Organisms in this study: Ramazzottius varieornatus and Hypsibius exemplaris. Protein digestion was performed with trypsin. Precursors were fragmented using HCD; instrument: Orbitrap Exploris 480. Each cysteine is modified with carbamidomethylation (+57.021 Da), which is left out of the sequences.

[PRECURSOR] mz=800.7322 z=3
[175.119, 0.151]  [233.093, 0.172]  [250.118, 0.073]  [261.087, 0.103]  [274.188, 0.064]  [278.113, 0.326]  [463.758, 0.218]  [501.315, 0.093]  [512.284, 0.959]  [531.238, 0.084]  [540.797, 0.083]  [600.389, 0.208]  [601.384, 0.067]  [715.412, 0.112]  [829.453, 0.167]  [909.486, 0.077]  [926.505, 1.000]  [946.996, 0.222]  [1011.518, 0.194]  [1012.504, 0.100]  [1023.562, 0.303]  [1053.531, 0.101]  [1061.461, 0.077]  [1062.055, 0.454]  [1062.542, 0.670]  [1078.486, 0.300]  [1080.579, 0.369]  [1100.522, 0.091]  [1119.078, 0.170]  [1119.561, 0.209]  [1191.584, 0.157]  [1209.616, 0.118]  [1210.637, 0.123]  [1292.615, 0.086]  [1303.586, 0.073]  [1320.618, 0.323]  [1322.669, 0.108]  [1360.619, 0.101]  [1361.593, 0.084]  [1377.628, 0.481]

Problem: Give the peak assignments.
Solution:
| m/z | ion |
|---|---|
| 175.119 | y1 +R |
| 274.188 | y2 +V |
| 501.315 | y4 +NL |
| 600.389 | y5 +V |
| 715.412 | y6 +D |
| 829.453 | y7 +N |
| 926.505 | y8 +P |
| 463.758 | y8^2 |
| 1023.562 | y9 +P |
| 512.284 | y9^2 |
| 1080.579 | y10 +G |
| 540.797 | y10^2 |
| 1209.616 | y11 +E |
| 946.996 | y17^2 |
| 1011.518 | y18^2 +E |
| 1062.055 | y19^2 +T |
| 1119.078 | y20^2 +N |
| 278.113 | b2 +YN |
| 1078.486 | b9 |
| 1191.584 | b10 +I |
| 1320.618 | b11 +E |
| 1377.628 | b12 +G |
| 909.486 | y8-17 |
| 1053.531 | y19-17^2 |
| 261.087 | b2-17 |
| 1061.461 | b9-17 |
| 531.238 | b9-17^2 |
| 1303.586 | b11-17 |
| 1360.619 | b12-17 |
| 250.118 | a2 |
| 1292.615 | a11 |

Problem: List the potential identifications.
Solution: YNTEGDRIEIEGPPNDVNLVR
Certainty: 0.99

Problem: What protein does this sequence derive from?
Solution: K Homology domain-containing protein (RvY_11033-1, A0A1D1VJ67, Ramazzottius varieornatus), residues 396 to 416.

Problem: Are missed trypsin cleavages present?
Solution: The number of missed sites is 1: after R7.

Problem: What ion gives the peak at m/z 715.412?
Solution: m/z 715.412, ion y6, the last 6 residues (DVNLVR), charge 1+.